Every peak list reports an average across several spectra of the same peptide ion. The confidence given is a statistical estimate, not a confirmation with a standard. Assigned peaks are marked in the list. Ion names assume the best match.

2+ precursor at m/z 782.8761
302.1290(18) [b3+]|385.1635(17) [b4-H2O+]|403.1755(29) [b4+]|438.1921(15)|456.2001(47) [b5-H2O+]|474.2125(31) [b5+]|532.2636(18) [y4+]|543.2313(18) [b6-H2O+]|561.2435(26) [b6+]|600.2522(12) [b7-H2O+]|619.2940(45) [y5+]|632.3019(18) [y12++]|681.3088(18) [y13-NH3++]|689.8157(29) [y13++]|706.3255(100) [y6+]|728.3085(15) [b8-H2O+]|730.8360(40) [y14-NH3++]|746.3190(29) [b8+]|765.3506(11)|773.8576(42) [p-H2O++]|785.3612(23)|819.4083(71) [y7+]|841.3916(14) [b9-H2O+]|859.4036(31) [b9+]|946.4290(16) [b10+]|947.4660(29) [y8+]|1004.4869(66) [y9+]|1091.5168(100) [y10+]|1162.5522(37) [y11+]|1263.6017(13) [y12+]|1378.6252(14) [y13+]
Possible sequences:
1. SVDTASGQLSSQEQK	high, 99%
Modifications: none | Elemental formula: C62H105N19O28 | Matched intensity: 95% | Bonds covered: 10 of 14

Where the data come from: Species sampled: Zea mays. Precursors were fragmented using CID.